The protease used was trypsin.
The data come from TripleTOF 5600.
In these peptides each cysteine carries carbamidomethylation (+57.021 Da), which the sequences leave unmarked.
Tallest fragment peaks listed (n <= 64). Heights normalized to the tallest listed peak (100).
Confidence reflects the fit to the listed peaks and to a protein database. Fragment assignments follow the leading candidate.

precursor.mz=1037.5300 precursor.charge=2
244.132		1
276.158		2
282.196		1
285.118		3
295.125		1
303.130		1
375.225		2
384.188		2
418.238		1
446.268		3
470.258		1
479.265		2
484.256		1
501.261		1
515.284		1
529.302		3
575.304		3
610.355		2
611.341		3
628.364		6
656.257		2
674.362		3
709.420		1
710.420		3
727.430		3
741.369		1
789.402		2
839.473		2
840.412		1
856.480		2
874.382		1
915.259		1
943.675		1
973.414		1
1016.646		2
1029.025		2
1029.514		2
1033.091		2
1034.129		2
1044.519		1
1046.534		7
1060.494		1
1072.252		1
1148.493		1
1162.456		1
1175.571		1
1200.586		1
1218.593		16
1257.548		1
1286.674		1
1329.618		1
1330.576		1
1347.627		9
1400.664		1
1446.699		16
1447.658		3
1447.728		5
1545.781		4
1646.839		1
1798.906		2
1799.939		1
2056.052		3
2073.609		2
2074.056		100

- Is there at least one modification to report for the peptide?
  Nope.

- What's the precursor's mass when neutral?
  Applying (m/z − 1.00728) × 2 yields 2073.045 Da.

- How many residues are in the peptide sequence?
  It contains 20 residues.

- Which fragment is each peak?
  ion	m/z
y2+ +EK	276.158
y3+ +V	375.225
y4+ +A	446.268
y5+ +E	575.304
y6+ +V	674.362
y7+ +D	789.402
y10+ +GSL	1046.534
y12+ +GD	1218.593
y13+ +E	1347.627
y14+ +V	1446.699
y15+ +V	1545.781
y16+ +T	1646.839
b5+	529.302
b6+ +V	628.364
b7+ +V	727.430
b8+ +E	856.480
b14+	1400.664
b18+	1798.906
y10-NH3+	1029.514
y12-H2O+	1200.586
y13-H2O+	1329.618
y13-NH3+	1330.576
b6-H2O+	610.355
b6-NH3+	611.341
b7-H2O+	709.420
b7-NH3+	710.420
precursor-NH3++	1029.025
precursor+	2074.056
int. SNT-H2O	285.118
int. SNT	303.130

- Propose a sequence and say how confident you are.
  - LLSNTVVEGDGSLDVEAVEK (0.99)

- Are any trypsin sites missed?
  Missed sites: 0.

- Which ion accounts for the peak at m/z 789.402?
  At m/z 789.402: y7+, corresponding to the last 7 residues (DVEAVEK), charge 1+.

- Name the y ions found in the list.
  y2, y3, y4, y5, y6, y7, y10, y12, y13, y14, y15 and y16.

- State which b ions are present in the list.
  b5, b6, b7, b8, b14 and b18.